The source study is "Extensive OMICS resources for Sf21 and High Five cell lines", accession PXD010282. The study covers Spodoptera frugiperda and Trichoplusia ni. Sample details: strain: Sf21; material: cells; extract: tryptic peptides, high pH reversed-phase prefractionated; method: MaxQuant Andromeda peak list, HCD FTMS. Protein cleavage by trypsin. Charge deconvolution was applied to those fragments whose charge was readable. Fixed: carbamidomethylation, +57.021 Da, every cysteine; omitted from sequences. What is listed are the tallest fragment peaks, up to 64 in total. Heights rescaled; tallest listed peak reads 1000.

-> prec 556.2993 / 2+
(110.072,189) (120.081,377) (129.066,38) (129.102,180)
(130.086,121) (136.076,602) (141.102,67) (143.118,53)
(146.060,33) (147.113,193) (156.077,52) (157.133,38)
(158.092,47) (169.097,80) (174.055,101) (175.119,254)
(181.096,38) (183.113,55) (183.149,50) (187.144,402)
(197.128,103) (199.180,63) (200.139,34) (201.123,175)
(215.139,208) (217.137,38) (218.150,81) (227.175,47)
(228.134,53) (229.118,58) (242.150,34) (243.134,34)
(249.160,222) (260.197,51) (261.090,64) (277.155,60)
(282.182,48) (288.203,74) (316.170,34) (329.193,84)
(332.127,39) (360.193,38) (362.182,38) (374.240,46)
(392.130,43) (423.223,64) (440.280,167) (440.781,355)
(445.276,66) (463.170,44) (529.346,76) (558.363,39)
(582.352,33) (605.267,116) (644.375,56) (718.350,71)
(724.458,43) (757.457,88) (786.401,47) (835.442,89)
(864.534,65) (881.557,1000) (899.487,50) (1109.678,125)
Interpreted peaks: 129.10 -> y1-H2O, 130.09 -> y1-NH3, 136.08 -> Imm-Y, 147.11 -> y1, 249.16 -> a2, 260.20 -> y2, 277.16 -> b2, 835.44 -> y7
Putative peptide: LYMEMALLK
Match confidence: 90%
PTMs: none
Calculated mass: 1110.5817 Da
Neutral mass: 1110.584 Da
Stretches of unproven order: L1-Y2, M3-L7